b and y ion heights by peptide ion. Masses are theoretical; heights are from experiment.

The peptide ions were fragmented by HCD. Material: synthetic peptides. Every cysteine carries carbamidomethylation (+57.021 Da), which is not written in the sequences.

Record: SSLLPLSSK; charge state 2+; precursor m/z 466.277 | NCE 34
147.113	4	y1
175.071	13	b2
234.145	6	y2
266.160	7	y5++
288.155	12	b3
321.177	27	y3
322.703	1	y6++
401.239	1	b4
434.261	7	y4
531.314	100	y5
644.398	30	y6
757.482	12	y7
844.514	2	y8

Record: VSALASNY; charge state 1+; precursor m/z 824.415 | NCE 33
182.081	10	y1
187.108	22	b2
258.145	100	b3
296.124	44	y2
371.229	56	b4
383.156	22	y3
442.266	41	b5
454.193	15	y4
529.298	5	b6
567.277	7	y5
643.341	7	b7

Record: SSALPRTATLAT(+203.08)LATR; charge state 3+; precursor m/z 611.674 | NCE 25
175.071	8	b2
246.108	29	b3
347.204	21	y3
359.193	6	b4
443.243	6	b9++
460.288	8	y4
535.304	6	b11++
612.346	68	b6
737.915	100	y12++
794.457	32	y13++
829.975	43	y14++
885.479	16	b9
998.563	19	b10
1069.600	8	b11

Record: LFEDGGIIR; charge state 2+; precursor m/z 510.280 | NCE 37
175.119	35	y1
261.160	12	b2
288.203	9	y2
401.287	3	y3
458.309	4	y4
515.330	72	y5
630.357	50	y6
759.400	100	y7
906.468	40	y8